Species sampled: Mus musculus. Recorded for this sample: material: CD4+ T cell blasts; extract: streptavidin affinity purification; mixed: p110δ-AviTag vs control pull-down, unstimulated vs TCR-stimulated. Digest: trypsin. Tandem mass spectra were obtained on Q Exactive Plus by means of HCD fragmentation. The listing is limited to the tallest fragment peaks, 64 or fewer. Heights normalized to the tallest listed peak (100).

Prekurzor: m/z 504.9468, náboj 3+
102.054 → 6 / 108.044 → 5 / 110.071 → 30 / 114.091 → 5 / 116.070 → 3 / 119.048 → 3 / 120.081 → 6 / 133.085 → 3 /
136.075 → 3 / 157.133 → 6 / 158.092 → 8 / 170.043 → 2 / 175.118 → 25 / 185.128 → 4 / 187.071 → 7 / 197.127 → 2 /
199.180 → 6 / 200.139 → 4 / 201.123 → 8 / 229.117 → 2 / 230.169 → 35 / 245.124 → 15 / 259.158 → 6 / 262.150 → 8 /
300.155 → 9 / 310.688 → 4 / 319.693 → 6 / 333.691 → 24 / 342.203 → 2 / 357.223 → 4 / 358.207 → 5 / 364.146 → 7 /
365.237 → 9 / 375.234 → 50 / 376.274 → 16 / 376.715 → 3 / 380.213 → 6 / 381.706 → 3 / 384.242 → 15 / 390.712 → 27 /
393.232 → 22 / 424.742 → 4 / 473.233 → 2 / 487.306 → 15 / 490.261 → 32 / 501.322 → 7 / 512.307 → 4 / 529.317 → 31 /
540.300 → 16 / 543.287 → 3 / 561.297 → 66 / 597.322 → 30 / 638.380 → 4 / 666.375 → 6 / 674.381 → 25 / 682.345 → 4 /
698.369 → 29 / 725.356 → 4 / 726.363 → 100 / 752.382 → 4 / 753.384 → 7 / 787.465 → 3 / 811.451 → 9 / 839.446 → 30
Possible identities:
1. (+229.16)-YFGELLADLSR, 99%
Modifications: a TMT 6/10/11-plex tag on the N-terminus | Mass error: -0.1 ppm | Matched intensity: 68% | Neutral mass: 1511.819 Da
Ion assignments: 102.05 = E immonium, 120.08 = F immonium, 136.08 = Y immonium, 157.13 = internal LA-CO, 158.09 = y1-NH3, 175.12 = y1, 185.13 = internal LA, 187.07 = internal GE, 201.12 = internal LS, 229.12 = internal DL, 230.17 = cleaved tag, 245.12 = y2-NH3, 262.15 = y2, 300.16 = internal GEL, 357.22 = y3-H2O, 358.21 = y3-NH3, 365.24 = a1, 375.23 = y3, 393.23 = b1, 473.23 = y4-NH3, 490.26 = y4, 512.31 = a2, 540.30 = b2, 543.29 = y5-H2O, 561.30 = y5, 597.32 = b3, 674.38 = y6, 698.37 = a4, 726.36 = b4, 787.47 = y7, 811.45 = a5, 839.45 = b5